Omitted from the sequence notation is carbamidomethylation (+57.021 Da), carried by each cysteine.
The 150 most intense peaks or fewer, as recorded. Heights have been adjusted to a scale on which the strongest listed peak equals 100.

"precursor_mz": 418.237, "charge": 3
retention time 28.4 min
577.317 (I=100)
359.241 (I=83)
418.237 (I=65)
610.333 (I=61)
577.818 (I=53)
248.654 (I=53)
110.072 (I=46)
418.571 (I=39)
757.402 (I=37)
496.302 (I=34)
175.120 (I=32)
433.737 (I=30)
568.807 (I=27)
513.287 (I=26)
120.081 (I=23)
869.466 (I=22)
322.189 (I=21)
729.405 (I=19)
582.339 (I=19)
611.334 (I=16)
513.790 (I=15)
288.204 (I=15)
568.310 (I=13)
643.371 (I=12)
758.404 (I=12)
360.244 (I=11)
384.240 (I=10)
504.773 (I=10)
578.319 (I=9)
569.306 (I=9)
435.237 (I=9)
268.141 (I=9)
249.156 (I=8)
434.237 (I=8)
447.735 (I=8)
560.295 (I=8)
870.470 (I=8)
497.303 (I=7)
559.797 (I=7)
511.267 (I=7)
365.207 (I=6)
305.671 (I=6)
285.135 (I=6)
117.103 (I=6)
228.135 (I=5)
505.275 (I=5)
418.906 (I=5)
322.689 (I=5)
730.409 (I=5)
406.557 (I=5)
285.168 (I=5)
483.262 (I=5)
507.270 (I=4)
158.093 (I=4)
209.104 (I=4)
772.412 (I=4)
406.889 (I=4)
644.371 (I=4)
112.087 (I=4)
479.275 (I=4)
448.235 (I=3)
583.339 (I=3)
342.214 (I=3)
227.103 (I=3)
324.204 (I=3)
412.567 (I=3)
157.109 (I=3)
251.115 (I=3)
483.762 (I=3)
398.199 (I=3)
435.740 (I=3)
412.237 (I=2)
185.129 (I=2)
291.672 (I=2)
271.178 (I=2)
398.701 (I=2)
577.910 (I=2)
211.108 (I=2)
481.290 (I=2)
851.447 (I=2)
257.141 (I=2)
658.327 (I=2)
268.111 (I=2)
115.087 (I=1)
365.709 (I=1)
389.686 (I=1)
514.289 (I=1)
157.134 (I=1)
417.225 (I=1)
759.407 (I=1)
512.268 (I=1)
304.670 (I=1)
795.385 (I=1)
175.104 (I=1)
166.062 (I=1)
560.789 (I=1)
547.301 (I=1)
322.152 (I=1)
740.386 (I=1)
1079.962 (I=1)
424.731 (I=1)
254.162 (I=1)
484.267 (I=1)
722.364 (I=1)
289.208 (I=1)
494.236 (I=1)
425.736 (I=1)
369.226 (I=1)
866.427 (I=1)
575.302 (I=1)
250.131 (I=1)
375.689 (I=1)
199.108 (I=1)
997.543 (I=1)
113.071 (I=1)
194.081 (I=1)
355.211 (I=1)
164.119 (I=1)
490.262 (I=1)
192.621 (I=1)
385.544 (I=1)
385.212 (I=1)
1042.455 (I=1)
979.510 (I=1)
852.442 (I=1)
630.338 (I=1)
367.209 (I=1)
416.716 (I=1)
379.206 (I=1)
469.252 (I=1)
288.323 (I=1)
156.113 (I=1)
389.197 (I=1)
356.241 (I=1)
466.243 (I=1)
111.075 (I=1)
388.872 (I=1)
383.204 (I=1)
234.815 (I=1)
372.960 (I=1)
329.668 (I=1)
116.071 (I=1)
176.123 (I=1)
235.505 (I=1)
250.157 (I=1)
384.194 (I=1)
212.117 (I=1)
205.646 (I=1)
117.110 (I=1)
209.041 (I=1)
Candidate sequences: {"VQRPEFHALR": 0.99}
Modified residues: none
Elemental formula: C56H89N19O14
Calculated mass: 1251.6836 Da
Bonds covered: 9 of 9
Protein match: Aminoacylase-1 (ACY1, Q03154)
Position in protein: 159-168
Species: Homo sapiens
Order taken from the database: none
Explained peaks: 175.120: y(1), 288.204: y(2), 359.241: y(3), 496.302: y(4), 248.654: y(4) 2+, 643.371: y(5), 322.189: y(5) 2+, 772.412: y(6), 869.466: y(7), 435.237: y(7) 2+, 513.287: y(8) 2+, 577.317: y(9) 2+, 385.212: y(9) 3+, 228.135: b(2), 384.240: b(3), 192.621: b(3) 2+, 481.290: b(4), 610.333: b(5), 305.671: b(5) 2+, 757.402: b(6), 379.206: b(6) 2+, 447.735: b(7) 2+, 157.109: y(1)-H2O, 158.093: y(1)-NH3, 271.178: y(2)-NH3, 342.214: y(3)-NH3, 479.275: y(4)-NH3, 504.773: y(8)-NH3 2+, 568.310: y(9)-H2O 2+, 568.807: y(9)-NH3 2+, 211.108: b(2)-NH3, 367.209: b(3)-NH3, 356.241: a(3), 582.339: a(5), 729.405: a(6), 412.237: p-H2O 3+, 418.237: p 3+, 157.134: internal-AL-CO, 185.129: internal-AL, 199.108: internal-PE-CO, 209.104: internal-HA, 227.103: internal-PE, 254.162: internal-RP, 257.141: internal-FH-CO, 285.135: internal-FH, 285.168: internal-QR, 383.204: internal-RPE, 511.267: internal-QRPE, 110.072: H immonium, 112.087: R-NH3 immonium, 120.081: F immonium, 111.075: H immonium M+1, 176.123: y(1) M+1, 249.156: y(4) 2+ M+1, 289.208: y(2) M+1, 322.689: y(5) 2+ M+1, 360.244: y(3) M+1, 385.544: y(9) 3+ M+1, 418.571: p 3+ M+1, 418.906: p 3+ M+2, 435.740: y(7) 2+ M+1, 448.235: b(7) 2+ M+1, 497.303: y(4) M+1, 505.275: y(8)-NH3 2+ M+1, 512.268: internal-QRPE M+1, 513.790: y(8) 2+ M+1, 514.289: y(8) 2+ M+2, 569.306: y(9)-NH3 2+ M+1, 577.818: y(9) 2+ M+1, 578.319: y(9) 2+ M+2, 583.339: a(5) M+1, 611.334: b(5) M+1, 644.371: y(5) M+1, 730.409: a(6) M+1, 758.404: b(6) M+1, 759.407: b(6) M+2, 870.470: y(7) M+1

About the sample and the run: Sample species: Homo sapiens. Which fragmentation method? HCD.